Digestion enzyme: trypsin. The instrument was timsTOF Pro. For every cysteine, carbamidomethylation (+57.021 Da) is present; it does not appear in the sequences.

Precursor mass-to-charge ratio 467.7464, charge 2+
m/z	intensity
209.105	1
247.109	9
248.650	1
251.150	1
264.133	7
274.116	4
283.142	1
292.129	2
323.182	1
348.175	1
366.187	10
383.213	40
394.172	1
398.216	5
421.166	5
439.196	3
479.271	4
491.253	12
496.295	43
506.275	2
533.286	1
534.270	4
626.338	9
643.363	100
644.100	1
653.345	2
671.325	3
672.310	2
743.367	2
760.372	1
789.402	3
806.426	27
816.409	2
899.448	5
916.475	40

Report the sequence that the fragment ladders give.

With m/z 467.7464 and charge 2+, the precursor has a neutral mass of 933.478 Da.

From a start of water plus a proton (19.018), the y ions read from the C-terminal end:
y ion 383.213: +364.195 = a gap (residues unknown)
y ion 496.295: +113.082 = L/I
y ion 643.363: +147.068 = F
y ion 806.426: +163.063 = Y
Step from the final y ion to the whole peptide (MH+): 128.06 = Q

b ions, from the N-terminus, starting at a proton (1.007):
b2 292.129: +291.122 = maybe Q + Y; order not shown
b3 439.196: +147.067 = F
b ion 760.372: +321.176 = a gap (residues unknown)
Subtract the last b ion from the whole peptide (MH+, less water): 156.10 = R

Between the cleavages of b 760.372 and y 383.213, by the precursor mass: 208.09 = maybe A + H; order not shown

These singly charged ions give only part of the sequence: QYFL[208.09]R. Leu and Ile weigh the same, so both are written L.

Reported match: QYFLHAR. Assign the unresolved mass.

Gap 208.09 -> HA (208.096)
Calculated mass 933.482 Da; observed 933.478 Da.

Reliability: 99%
What each peak is: y3 (383.213); y4 (496.295); y4(2+) (248.650); y5 (643.363); y6 (806.426); b2 (292.129); b3 (439.196); b6 (760.372); y3-17 (366.187); y4-17 (479.271); y5-17 (626.338); y6-17 (789.402); b2-18 (274.116); b4-18 (534.270); b5-18 (671.325); b5-17 (672.310); a2 (264.133); internal-LH (251.150); internal-FLH (398.216)